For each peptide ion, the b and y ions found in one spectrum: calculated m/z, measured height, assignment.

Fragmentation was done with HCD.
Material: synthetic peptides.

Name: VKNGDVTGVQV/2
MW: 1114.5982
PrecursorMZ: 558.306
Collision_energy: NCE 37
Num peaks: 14
118.086 35 y1
228.171 17 b2
246.145 39 y2
342.214 11 b3
345.213 2 y3
399.235 7 b4
503.282 2 y5
514.262 42 b5
613.330 19 b6
714.378 10 b7
771.400 100 b8
870.468 28 b9
998.527 4 b10
1016.537 2 y10

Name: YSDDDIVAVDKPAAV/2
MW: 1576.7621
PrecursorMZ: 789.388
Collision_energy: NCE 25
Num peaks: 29
118.086 2 y1
189.123 7 y2
251.103 12 b2
260.160 1 y3
357.213 28 y4
366.130 6 b3
481.157 13 b4
485.308 16 y5
596.183 33 b5
600.335 48 y6
659.812 1 b12^2
699.404 44 y7
707.857 1 y14^2
709.268 33 b6
730.849 3 b14^2
770.441 100 y8
808.336 23 b7
869.509 80 y9
879.373 15 b8
978.441 10 b9
982.593 12 y10
1093.468 3 b10
1097.620 6 y11
1212.647 4 y12
1221.563 2 b11
1327.674 6 y13
1389.653 2 b13
1414.706 3 y14
1460.690 1 b14

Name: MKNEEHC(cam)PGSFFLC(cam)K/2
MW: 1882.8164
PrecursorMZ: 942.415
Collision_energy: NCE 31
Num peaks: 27
147.113 14 y1
260.143 10 b2
307.143 100 y2
374.186 10 b3
420.228 32 y3
503.228 6 b4
567.296 22 y4
632.271 11 b5
659.271 6 b11^2
714.364 6 y5
732.805 8 b12^2
769.330 23 b6
789.347 6 b13^2
801.396 4 y6
812.848 6 y13^2
858.418 4 y7
876.895 2 y14^2
929.360 42 b7
955.471 60 y8
1083.435 3 b9
1115.501 18 y9
1170.467 5 b10
1252.560 13 y10
1317.535 4 b11
1381.603 4 y11
1464.604 6 b12
1577.688 6 b13

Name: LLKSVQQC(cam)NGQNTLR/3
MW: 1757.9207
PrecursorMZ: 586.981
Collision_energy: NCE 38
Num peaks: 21
175.119 85 y1
227.175 26 b2
288.203 28 y2
335.218 4 b6^2
355.270 6 b3
389.251 30 y3
442.302 17 b4
503.294 79 y4
541.371 11 b5
564.795 3 b10^2
631.352 35 y5
669.429 19 b6
688.374 100 y6
766.884 14 y13^2
797.488 5 b7
802.417 96 y7
962.447 51 y8
1090.506 21 y9
1218.564 10 y10
1317.633 3 y11
1404.665 5 y12

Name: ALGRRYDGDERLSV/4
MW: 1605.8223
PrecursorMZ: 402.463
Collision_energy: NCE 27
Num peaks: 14
118.086 15 y1
185.128 2 b2
205.118 6 y2
416.725 22 b7^2
430.550 66 b11^3
445.236 3 b8^2
468.244 17 b12^3
474.303 2 y4
474.908 4 y12^3
497.255 100 b13^3
502.749 28 b9^2
512.602 8 y13^3
567.270 4 b10^2
645.321 2 b11^2

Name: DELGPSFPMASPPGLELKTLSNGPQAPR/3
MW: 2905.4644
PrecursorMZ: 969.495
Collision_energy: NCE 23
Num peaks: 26
175.119 3 y1
245.077 5 b2
358.161 2 b3
415.182 3 b4
512.235 1 b5
599.267 2 b6
625.342 2 y6
641.367 1 y12^2
746.336 9 b7
826.417 2 y8
839.468 2 y16^2
887.994 22 y17^2
931.510 11 y18^2
939.501 1 y9
967.029 6 y19^2
1032.549 4 y20^2
1040.548 2 y10
1081.075 100 y21^2
1141.572 2 b22^2
1154.609 7 y22^2
1170.083 1 b23^2
1198.126 2 y23^2
1246.652 9 y24^2
1275.163 6 y25^2
1366.684 1 b27^2
1774.981 1 y17

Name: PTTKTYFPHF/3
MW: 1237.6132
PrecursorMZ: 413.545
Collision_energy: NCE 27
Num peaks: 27
166.086 40 y1
199.108 13 b2
200.603 1 y3^2
214.629 4 b4^2
265.153 9 b5^2
274.137 2 y4^2
300.155 5 b3
303.145 54 y2
346.684 5 b6^2
355.668 4 y5^2
400.198 100 y3
420.219 8 b7^2
428.250 16 b4
468.745 10 b8^2
470.240 26 y7^2
520.764 22 y8^2
529.298 4 b5
537.274 16 b9^2
547.266 29 y4
571.287 84 y9^2
692.361 2 b6
710.330 27 y5
811.377 32 y6
839.430 11 b7
936.483 3 b8
939.472 9 y7
1040.520 1 y8

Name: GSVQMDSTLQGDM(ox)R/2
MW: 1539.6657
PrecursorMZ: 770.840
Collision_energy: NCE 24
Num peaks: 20
175.119 4 y1
244.129 9 b3
322.154 29 y2
372.188 28 b4
437.181 8 y3
494.203 90 y4
503.228 23 b5
618.255 18 b6
622.261 69 y5
649.279 52 y11^2
698.813 18 y12^2
735.345 38 y6
806.335 11 b8
836.393 32 y7
919.419 12 b9
923.425 57 y8
1038.452 100 y9
1047.478 18 b10
1169.493 90 y10
1297.551 36 y11